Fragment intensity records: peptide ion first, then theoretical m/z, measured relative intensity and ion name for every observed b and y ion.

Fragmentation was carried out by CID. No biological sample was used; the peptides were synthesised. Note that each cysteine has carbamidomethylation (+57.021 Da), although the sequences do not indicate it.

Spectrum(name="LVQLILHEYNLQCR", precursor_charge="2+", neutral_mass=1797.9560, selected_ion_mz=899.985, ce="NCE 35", mz=[335.150, 341.218, 409.268, 454.302, 463.208, 560.254, 567.386, 576.292, 612.343, 616.796, 673.338, 680.471, 690.335, 729.880, 793.909, 817.529, 843.443, 853.398, 946.572, 982.441, 1109.635, 1119.500, 1223.678, 1232.584, 1336.762, 1345.668, 1458.752, 1464.821, 1624.852], h=[5, 18, 5, 23, 7, 6, 21, 8, 1, 4, 8, 12, 15, 8, 14, 15, 5, 38, 18, 51, 9, 100, 8, 76, 10, 21, 7, 5, 2], ann=["y2", "b3", "b7²⁺", "b4", "y3", "y8²⁺", "b5", "y4", "b10²⁺", "y9²⁺", "y10²⁺", "b6", "y5", "y11²⁺", "y12²⁺", "b7", "y13²⁺", "y6", "b8", "y7", "b9", "y8", "b10", "y9", "b11", "y10", "y11", "b12", "b13"])

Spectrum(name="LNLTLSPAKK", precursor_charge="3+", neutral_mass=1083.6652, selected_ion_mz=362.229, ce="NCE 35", mz=[147.113, 222.152, 228.134, 265.668, 275.208, 322.211, 341.218, 346.245, 372.734, 429.276, 442.266, 443.298, 469.787, 486.298, 530.330, 555.350, 643.414, 744.461], h=[9, 14, 20, 14, 5, 18, 10, 5, 12, 100, 7, 22, 5, 34, 7, 5, 3, 1], ann=["y1", "y4²⁺", "b2", "y5²⁺", "y2", "y6²⁺", "b3", "y3", "y7²⁺", "y8²⁺", "b4", "y4", "b9²⁺", "y9²⁺", "y5", "b5", "y6", "y7"])

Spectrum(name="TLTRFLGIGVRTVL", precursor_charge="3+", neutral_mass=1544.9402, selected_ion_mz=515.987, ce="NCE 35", mz=[215.139, 322.708, 366.724, 379.250, 395.235, 407.761, 451.777, 464.303, 472.288, 480.287, 488.319, 529.821, 587.388, 607.872, 615.888, 644.409, 658.396, 666.411, 707.930, 732.440, 757.493, 789.462, 814.515, 902.546], h=[4, 7, 6, 6, 3, 4, 29, 2, 33, 13, 7, 2, 12, 4, 1, 43, 15, 67, 100, 4, 1, 12, 7, 4], ann=["b2", "y6²⁺", "b6²⁺", "y7²⁺", "b7²⁺", "y8²⁺", "b8²⁺", "y9²⁺", "b4", "b9²⁺", "y4", "b10²⁺", "y5", "b11²⁺", "y11²⁺", "y6", "b12²⁺", "y12²⁺", "b13²⁺", "b6", "y7", "b7", "y8", "b8"])

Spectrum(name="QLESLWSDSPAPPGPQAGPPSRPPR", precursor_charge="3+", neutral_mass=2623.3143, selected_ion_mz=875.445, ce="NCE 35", mz=[369.224, 371.193, 403.735, 432.246, 467.764, 525.326, 531.794, 571.309, 580.320, 608.831, 657.357, 705.884, 741.402, 757.388, 789.929, 806.463, 833.445, 844.420, 863.485, 890.958, 934.522, 959.447, 1027.514, 1046.479, 1084.056, 1127.572, 1128.556, 1192.093, 1214.569, 1216.655, 1225.609], h=[2, 2, 5, 6, 4, 1, 1, 3, 4, 4, 8, 87, 9, 4, 50, 1, 81, 11, 12, 24, 76, 4, 100, 4, 11, 24, 11, 38, 7, 2, 3], ann=["y3", "b3", "y7²⁺", "y8²⁺", "y9²⁺", "y4", "y10²⁺", "b5", "y11²⁺", "y12²⁺", "y13²⁺", "y14²⁺", "y15²⁺", "b6", "y16²⁺", "y7", "y17²⁺", "b7", "y8", "y18²⁺", "y9", "b8", "y20²⁺", "b9", "y21²⁺", "y22²⁺", "b22²⁺", "y23²⁺", "b11", "y12", "b24²⁺"])

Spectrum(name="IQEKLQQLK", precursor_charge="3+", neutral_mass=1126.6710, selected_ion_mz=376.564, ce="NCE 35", mz=[242.150, 315.203, 388.255, 434.748, 443.771, 491.290, 499.287, 507.801, 516.314, 629.398], h=[10, 1, 1, 45, 48, 1, 100, 55, 2, 3], ann=["b2", "y5²⁺", "y3", "b7²⁺", "y7²⁺", "b8²⁺", "b4", "y8²⁺", "y4", "y5"])

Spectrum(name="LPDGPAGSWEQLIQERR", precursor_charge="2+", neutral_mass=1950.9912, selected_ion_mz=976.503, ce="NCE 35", mz=[331.220, 701.405, 814.489, 871.434, 942.548], h=[1, 2, 100, 20, 2], ann=["y2", "y5", "y6", "y15²⁺", "y7"])

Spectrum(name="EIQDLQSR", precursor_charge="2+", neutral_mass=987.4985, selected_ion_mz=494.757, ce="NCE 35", mz=[175.119, 243.134, 262.151, 371.193, 373.693, 390.210, 430.235, 486.219, 503.294, 599.304, 618.321, 727.362, 746.379, 814.394, 859.463], h=[3, 7, 69, 5, 32, 69, 2, 100, 21, 6, 47, 4, 24, 1, 3], ann=["y1", "b2", "y2", "b3", "y6²⁺", "y3", "y7²⁺", "b4", "y4", "b5", "y5", "b6", "y6", "b7", "y7"])

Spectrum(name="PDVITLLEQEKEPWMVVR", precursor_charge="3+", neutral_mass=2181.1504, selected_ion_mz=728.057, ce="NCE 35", mz=[213.087, 274.187, 312.155, 373.256, 394.218, 425.239, 458.739, 504.296, 522.787, 526.287, 587.308, 633.851, 639.371, 651.337, 690.376, 698.372, 715.858, 746.898, 752.455, 772.401, 787.428, 828.943, 839.938, 879.466, 881.498, 905.458, 916.471, 936.008, 954.992, 985.543, 1004.527, 1009.556, 1043.056, 1044.566, 1138.599, 1173.609, 1266.694, 1395.737], h=[5, 1, 16, 4, 10, 8, 4, 6, 5, 6, 3, 1, 9, 5, 9, 13, 19, 2, 5, 26, 29, 25, 3, 100, 4, 2, 12, 70, 3, 48, 2, 2, 36, 5, 4, 2, 2, 6], ann=["b2", "y2", "b3", "y3", "y6²⁺", "b4", "y7²⁺", "y4", "y8²⁺", "b5", "y9²⁺", "b11²⁺", "b6", "y10²⁺", "y5", "b12²⁺", "y11²⁺", "b13²⁺", "b7", "y12²⁺", "y6", "y13²⁺", "b14²⁺", "y14²⁺", "b8", "b15²⁺", "y7", "y15²⁺", "b16²⁺", "y16²⁺", "b17²⁺", "b9", "y17²⁺", "y8", "b10", "y9", "b11", "b12"])

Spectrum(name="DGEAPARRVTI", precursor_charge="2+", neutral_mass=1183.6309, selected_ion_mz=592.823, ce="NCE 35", mz=[302.098, 373.135, 406.759, 427.217, 442.277, 470.188, 476.752, 488.319, 527.275, 535.309], h=[1, 1, 2, 3, 52, 2, 1, 2, 4, 100], ann=["b3", "b4", "y7²⁺", "b8²⁺", "y8²⁺", "b5", "b9²⁺", "y4", "b10²⁺", "y10²⁺"])

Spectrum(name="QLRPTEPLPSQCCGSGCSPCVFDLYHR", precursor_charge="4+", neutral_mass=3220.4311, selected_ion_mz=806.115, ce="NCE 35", mz=[402.862, 411.727, 468.269, 603.790, 624.341, 658.929, 701.615, 704.356, 725.394, 755.832, 762.976, 784.371, 827.859, 833.022, 850.421, 856.398, 907.874, 935.531, 942.070, 987.889, 1051.919, 1095.435, 1143.961], h=[4, 3, 4, 3, 2, 2, 2, 4, 5, 3, 100, 3, 3, 7, 1, 1, 8, 26, 2, 9, 2, 3, 26], ann=["y9³⁺", "b7²⁺", "b8²⁺", "y9²⁺", "b11²⁺", "y16³⁺", "y17³⁺", "b12²⁺", "b6", "y12²⁺", "y19³⁺", "b13²⁺", "y14²⁺", "y21³⁺", "y6", "b15²⁺", "y15²⁺", "b8", "y24³⁺", "y16²⁺", "y17²⁺", "y18²⁺", "y19²⁺"])

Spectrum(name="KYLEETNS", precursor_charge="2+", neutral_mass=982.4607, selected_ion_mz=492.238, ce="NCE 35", mz=[220.093, 292.166, 321.140, 382.695, 405.250, 439.716, 450.183, 534.292, 579.226, 663.335, 692.310, 764.383, 855.373, 878.425], h=[25, 12, 42, 6, 80, 43, 50, 69, 51, 83, 11, 66, 3, 100], ann=["y2", "b2", "y3", "b6²⁺", "b3", "b7²⁺", "y4", "b4", "y5", "b5", "y6", "b6", "y7", "b7"])

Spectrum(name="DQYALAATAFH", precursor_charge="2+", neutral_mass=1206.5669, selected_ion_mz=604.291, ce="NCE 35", mz=[244.093, 303.145, 374.182, 407.156, 475.230, 478.193, 482.748, 546.267, 591.277, 617.304, 662.314, 730.388, 733.352, 801.425, 834.399, 905.436, 964.489, 1052.505], h=[30, 12, 34, 31, 58, 40, 5, 87, 47, 100, 46, 72, 44, 60, 30, 8, 74, 6], ann=["b2", "y2", "y3", "b3", "y4", "b4", "y9²⁺", "y5", "b5", "y6", "b6", "y7", "b7", "y8", "b8", "b9", "y9", "b10"])